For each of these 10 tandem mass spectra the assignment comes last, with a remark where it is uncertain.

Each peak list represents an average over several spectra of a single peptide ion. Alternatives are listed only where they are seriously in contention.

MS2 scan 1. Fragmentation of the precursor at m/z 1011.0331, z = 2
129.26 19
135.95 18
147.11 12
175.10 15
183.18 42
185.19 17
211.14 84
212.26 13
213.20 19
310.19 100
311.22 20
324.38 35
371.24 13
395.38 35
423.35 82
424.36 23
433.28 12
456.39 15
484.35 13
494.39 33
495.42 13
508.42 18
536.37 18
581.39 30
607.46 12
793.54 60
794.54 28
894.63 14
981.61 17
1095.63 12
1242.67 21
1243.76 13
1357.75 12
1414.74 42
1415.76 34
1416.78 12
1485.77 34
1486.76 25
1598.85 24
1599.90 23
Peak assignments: 310.19 [y2], 211.14 [b2], 423.35 [y3 or b4], 793.54 [y7], 183.18 [a2], 1414.74 [y13], 395.38 [a4], 324.38 [b3], 1415.76 [y13 iso1], 1485.77 [y14], 494.39 [y4], 581.39 [y5], 794.54 [y7 iso1], 1486.76 [y14 iso1], 1598.85 [y15 or b16], 1242.67 [y11], 129.26 [y1-H2O], 536.37 [b5], 508.42 [a5], 981.61 [y9], 894.63 [y8], 1243.76 [y11 iso1], 495.42 [y4 iso1], 1095.63 [y10], 607.46 [b6], 1357.75 [y12], 147.11 [y1]
Candidate peptides:
  IPIVLAGDFNSTPDSAIYK - 0.99
Mods: none | Chemical formula: C93H145N21O29

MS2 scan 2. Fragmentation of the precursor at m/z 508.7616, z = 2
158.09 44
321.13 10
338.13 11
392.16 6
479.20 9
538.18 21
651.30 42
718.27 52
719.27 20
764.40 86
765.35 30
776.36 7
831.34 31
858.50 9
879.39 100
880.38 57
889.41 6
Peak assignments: 879.39 [y7], 764.40 [y6], 880.38 [y7 iso1], 158.09 [y1-NH3], 651.30 [y5], 765.35 [y6 iso1], 538.18 [y4], 338.13 [y2 or a3], 321.13 [y2-NH3], 479.20 [b4], 392.16 [y3-NH3]
Candidate peptides:
  HDILEAYR - 0.99
Mods: none | Chemical formula: C45H69N13O14

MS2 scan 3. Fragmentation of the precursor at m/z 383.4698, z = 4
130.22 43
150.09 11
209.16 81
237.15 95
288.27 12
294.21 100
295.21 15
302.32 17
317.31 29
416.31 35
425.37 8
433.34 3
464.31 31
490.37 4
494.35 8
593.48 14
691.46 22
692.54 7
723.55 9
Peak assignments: 294.21 [b3], 237.15 [b2], 209.16 [a2], 416.31 [y4], 317.31 [y3], 593.48 [y6-NH3], 723.55 [y7]
Candidate peptides:
  HVGVMGLGGLGHVAVK - 0.90
Mods: none | Chemical formula: C68H115N21O17S

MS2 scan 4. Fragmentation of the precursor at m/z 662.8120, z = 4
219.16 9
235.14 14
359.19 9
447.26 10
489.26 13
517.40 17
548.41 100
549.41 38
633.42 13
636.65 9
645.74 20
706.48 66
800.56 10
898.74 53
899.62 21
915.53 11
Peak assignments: 548.41 [y4], 706.48 [y6], 898.74 [b15 2+], 549.41 [y4 iso1], 645.74 [b11 2+], 915.53 [b8], 800.56 [b7]
Candidate peptides:
  GRDVEDKDEFVFNEDFSAPLYR - 0.90
Mods: none | Chemical formula: C118H170N30O40

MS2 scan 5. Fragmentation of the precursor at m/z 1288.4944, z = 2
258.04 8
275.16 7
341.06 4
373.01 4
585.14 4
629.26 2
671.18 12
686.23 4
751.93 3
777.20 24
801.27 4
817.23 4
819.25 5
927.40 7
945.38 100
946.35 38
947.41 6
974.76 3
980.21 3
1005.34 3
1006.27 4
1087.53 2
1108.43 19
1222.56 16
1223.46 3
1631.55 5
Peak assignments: 945.38 [y9], 946.35 [y9 iso1], 777.20 [y7], 1108.43 [y10], 1222.56 [y11], 258.04 [y2-NH3], 927.40 [y9-H2O], 275.16 [y2], 819.25 [b8], 1631.55 [b15], 686.23 [b7-H2O], 801.27 [b8-H2O], 585.14 [b6-H2O], 373.01 [b4], 1223.46 [y11 iso1], 1005.34 [b10]
Candidate peptides:
  GEEGDDTDADSDFNYPASGNEDQK - 0.90
Mods: none | Chemical formula: C103H146N28O50

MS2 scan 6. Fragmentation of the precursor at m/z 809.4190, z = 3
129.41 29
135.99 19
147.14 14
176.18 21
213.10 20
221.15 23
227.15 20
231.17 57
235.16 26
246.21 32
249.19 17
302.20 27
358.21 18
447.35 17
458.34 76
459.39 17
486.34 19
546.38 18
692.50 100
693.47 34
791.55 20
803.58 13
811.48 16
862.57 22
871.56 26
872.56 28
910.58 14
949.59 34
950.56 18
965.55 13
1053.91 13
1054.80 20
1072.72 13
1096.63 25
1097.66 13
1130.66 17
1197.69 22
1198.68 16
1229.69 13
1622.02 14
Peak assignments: 692.50 [y6], 458.34 [y4], 231.17 [b2-H2O], 949.59 [y9], 693.47 [y6 iso1], 246.21 [y2], 302.20 [b3-H2O], 1096.63 [y10], 221.15 [a2], 1197.69 [y11], 862.57 [y8], 791.55 [y7], 546.38 [b5], 950.56 [y9 iso1], 1130.66 [b10], 249.19 [b2], 459.39 [y4 iso1], 811.48 [y15 2+], 1198.68 [y11 iso1], 147.14 [y1], 1622.02 [y15], 803.58 [parent-H2O 3+], 1229.69 [b11], 1097.66 [y10 iso1], 1053.91 [y19 2+]
Candidate peptides:
  FTAPEMKPDIVTFSAVPHPDVK - 0.99
Mods: none | Chemical formula: C112H172N26O32S

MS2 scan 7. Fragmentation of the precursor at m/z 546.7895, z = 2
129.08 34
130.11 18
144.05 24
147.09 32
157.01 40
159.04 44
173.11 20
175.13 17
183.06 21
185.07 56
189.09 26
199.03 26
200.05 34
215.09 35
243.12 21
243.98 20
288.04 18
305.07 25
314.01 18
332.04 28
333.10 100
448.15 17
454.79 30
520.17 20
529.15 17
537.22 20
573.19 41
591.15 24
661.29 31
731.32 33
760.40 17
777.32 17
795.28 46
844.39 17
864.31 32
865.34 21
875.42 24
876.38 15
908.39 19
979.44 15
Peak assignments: 185.07 [b2], 795.28 [y9], 573.19 [b6], 157.01 [a2], 129.08 [y1-H2O], 200.05 [y2-H2O], 147.09 [y1], 454.79 [y10 2+], 332.04 [y4], 591.15 [y7], 875.42 [b10], 520.17 [y6], 908.39 [y10], 314.01 [y4-H2O], 777.32 [y9-H2O], 876.38 [b10 iso1], 979.44 [y11]
Candidate peptides:
  IALGM[+15.9949]ASTGGAK - 0.99
Mods: oxidation on M5 | Chemical formula: C45H81N13O16S

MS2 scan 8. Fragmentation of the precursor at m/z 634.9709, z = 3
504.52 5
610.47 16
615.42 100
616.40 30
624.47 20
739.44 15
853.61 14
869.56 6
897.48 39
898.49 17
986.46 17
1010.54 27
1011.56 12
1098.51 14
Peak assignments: 615.42 [y5], 897.48 [b9], 616.40 [y5 iso1], 1010.54 [b10], 898.49 [b9 iso1], 610.47 [b6], 739.44 [b7], 1011.56 [b10 iso1], 869.56 [a9]
Candidate peptides:
  GSQSHLETGLYDPFHSK - 0.90
Mods: none | Chemical formula: C84H123N23O28

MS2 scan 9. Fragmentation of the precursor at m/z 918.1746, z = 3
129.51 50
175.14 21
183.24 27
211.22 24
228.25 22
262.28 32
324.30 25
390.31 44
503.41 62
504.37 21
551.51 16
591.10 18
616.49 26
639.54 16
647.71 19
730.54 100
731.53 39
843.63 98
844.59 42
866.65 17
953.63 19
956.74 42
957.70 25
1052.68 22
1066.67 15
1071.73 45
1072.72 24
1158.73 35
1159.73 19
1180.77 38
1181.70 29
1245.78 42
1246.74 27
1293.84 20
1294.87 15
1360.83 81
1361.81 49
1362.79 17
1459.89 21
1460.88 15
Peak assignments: 730.54 [y6], 843.63 [y7], 1360.83 [y12], 503.41 [y4], 1361.81 [y12 iso1], 1071.73 [y9], 390.31 [y3], 844.59 [y7 iso1], 956.74 [y8], 1245.78 [y11], 731.53 [y6 iso1], 1180.77 [b11], 1158.73 [y10], 262.28 [y2], 1181.70 [b11 iso1], 1246.74 [y11 iso1], 616.49 [y5], 957.70 [y8 iso1], 1072.72 [y9 iso1], 211.22 [b2-NH3], 1052.68 [b10], 228.25 [b2], 1459.89 [y13], 504.37 [y4 iso1], 175.14 [y1], 1293.84 [b12], 1159.73 [y10 iso1], 647.71 [b12 2+], 591.10 [b11 2+], 866.65 [b8], 551.51 [b5], 1294.87 [b12 iso1], 1460.88 [y13 iso1]
Candidate peptides:
  KVPILTVDGEQLVDSSDIINILQSR - 0.99
Mods: none | Chemical formula: C120H206N32O41

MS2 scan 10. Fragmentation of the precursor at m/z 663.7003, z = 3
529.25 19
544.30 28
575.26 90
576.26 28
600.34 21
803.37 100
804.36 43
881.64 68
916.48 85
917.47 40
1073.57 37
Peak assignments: 803.37 [y8], 575.26 [y6], 916.48 [y9], 881.64 [y17 2+], 804.36 [y8 iso1], 917.47 [y9 iso1], 1073.57 [b10], 576.26 [y6 iso1], 529.25 [b10-NH3 2+]
Candidate peptides:
  KVTVSKDDTVILDGAGDKK - 0.60
  something unlisted - 0.40

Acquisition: Sample from Zea mays. Precursors were fragmented using HCD. Fragments were measured at unit resolution, so match them within 0.5 m/z.